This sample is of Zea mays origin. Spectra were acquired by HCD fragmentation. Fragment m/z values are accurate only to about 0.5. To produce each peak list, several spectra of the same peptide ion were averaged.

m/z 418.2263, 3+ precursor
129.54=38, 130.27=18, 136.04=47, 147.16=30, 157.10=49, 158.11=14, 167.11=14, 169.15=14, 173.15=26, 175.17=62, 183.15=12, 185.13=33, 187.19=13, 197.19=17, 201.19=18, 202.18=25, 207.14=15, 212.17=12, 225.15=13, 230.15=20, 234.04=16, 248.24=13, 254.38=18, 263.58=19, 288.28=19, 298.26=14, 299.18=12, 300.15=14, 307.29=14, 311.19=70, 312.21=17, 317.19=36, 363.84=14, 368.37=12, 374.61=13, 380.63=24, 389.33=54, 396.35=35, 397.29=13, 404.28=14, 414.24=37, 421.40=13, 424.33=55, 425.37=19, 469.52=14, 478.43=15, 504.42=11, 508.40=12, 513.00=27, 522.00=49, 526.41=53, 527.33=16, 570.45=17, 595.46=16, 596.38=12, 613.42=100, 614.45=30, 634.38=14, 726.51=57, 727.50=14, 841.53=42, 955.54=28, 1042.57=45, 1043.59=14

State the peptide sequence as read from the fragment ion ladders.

From precursor m/z 418.2263 and charge 3+, the neutral mass comes to 1251.657 Da.

Here is the y series, read from the C-terminus and starting from water plus a proton (19.018):
y1 175.17: +156.15 = R
y2 288.28: +113.11 = L/I
y3 389.33: +101.05 = T
y4 526.41: +137.08 = H
y5 613.42: +87.01 = S
y6 726.51: +113.09 = L/I
y7 841.53: +115.02 = D
y8 955.54: +114.01 = N
y9 1042.57: +87.03 = S
From: last y ion; to: whole peptide (MH+); difference: 210.09 = maybe L/I + P; order not shown

Result: <210.09>SNDLSHTLR, incomplete where a mass is shown. L = Leu or Ile.

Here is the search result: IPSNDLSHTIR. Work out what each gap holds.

IP weighs 210.137, for the gap of 210.09.
The whole peptide comes to 1251.657 Da, against 1251.657 measured.

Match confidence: 99%
Peak assignments:
157.10 y1-H2O
175.17 y1
183.15 a2
288.28 y2
298.26 b3
307.29 y5^2
363.84 y6^2
389.33 y3
421.40 y7^2
478.43 y8^2
508.40 y4-H2O
513.00 y9-H2O^2
522.00 y9^2
526.41 y4
570.45 y10^2
613.42 y5
614.45 y5+i
726.51 y6
841.53 y7
955.54 y8
1042.57 y9
1043.59 y9+i